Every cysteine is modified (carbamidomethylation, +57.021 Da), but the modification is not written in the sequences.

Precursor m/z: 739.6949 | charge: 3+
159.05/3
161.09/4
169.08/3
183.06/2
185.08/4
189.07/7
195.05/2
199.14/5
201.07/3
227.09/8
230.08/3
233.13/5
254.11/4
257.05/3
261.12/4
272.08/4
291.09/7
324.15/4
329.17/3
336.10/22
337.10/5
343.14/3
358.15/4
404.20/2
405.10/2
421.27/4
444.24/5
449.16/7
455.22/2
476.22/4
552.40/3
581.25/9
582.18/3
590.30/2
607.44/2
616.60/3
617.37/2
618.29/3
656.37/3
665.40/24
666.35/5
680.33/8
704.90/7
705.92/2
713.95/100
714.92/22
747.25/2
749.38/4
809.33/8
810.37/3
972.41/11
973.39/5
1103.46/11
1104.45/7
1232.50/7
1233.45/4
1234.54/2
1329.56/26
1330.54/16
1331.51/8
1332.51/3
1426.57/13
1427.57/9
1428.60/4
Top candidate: GMFLISAAPPEMYEVHTASR(+10.01) (99%)
Modifications: a heavy SILAC label on R20
Formula: C92[13C]6H151N21[15N]4O29S2
Calculated monoisotopic mass: 2216.0634 Da
Share of listed intensity explained: 69%
Backbone bonds with an ion: 16 of 19
From protein: Rho guanine nucleotide exchange factor 2 (ARHGEF2, Q92974)
Observed mass: 2216.063 Da
Order not fixed by the main ion series: G1-M2, I5-A7
Peak identities: 713.95: y12++, 1329.56: y11, 665.40: y11++, 336.10: b3, 1330.54: y11 isotope, 1426.57: y12, 1103.46: y9, 972.41: y8, 1427.57: y12 isotope, 581.25: y5, 809.33: y7, 680.33: y6, 449.16: b4, 291.09: y5++, 1232.50: y10, 189.07: b2, 1104.45: y9 isotope, 444.24: y4, 749.38: y13++, 1233.45: y10 isotope, 185.08: y1, 254.11: y2-H2O, 161.09: a2, 272.08: y2, 343.14: y3, 810.37: y7 isotope, 582.18: y5 isotope

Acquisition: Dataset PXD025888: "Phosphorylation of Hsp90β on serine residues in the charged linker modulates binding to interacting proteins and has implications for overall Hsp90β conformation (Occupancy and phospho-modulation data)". Organism(s): Homo sapiens. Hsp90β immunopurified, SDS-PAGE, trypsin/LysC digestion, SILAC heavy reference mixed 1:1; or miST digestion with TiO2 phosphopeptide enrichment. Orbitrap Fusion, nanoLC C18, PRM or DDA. The mass spectrometer was Orbitrap Fusion. Fragment m/z values are accurate only to about 0.5.